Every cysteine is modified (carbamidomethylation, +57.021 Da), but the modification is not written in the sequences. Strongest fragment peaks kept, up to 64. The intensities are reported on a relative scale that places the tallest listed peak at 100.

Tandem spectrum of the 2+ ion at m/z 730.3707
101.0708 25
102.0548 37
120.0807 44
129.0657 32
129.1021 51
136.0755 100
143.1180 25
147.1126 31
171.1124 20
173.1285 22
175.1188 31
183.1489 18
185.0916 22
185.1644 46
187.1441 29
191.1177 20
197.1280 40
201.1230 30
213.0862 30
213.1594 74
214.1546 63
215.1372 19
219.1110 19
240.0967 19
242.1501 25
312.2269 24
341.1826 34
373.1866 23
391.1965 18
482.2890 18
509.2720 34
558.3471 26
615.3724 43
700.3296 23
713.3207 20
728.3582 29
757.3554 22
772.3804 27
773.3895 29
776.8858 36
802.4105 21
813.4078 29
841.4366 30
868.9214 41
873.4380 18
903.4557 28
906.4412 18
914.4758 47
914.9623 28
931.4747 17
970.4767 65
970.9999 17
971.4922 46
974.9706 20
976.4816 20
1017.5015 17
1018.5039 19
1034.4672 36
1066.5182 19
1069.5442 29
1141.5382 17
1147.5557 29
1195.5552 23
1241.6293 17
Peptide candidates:
  AFTAVELMDGLHR, 99%
PTMs: none; Elemental formula: C64H102N18O19S; Monoisotopic mass: 1458.7289 Da; Mass error: -1.4 ppm; Bonds covered: 7 of 12; Measured neutral mass: 1458.727 Da; Stretches of unproven order: A1-F2, T3-A4, M8-D9, G10-H12
Ion assignments:
- 175.1188: y1
- 482.2890: y4
- 728.3582: y6
- 841.4366: y7
- 970.4767: y8
- 1069.5442: y9
- 1241.6293: y11
- 219.1110: b2
- 391.1965: b4
- 373.1866: b4-H2O
- 191.1177: a2
- 102.0548: imm. E
- 120.0807: imm. F

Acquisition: Digestion of the proteins employed trypsin. Instrument and fragmentation method: Orbitrap Exploris 480, HCD.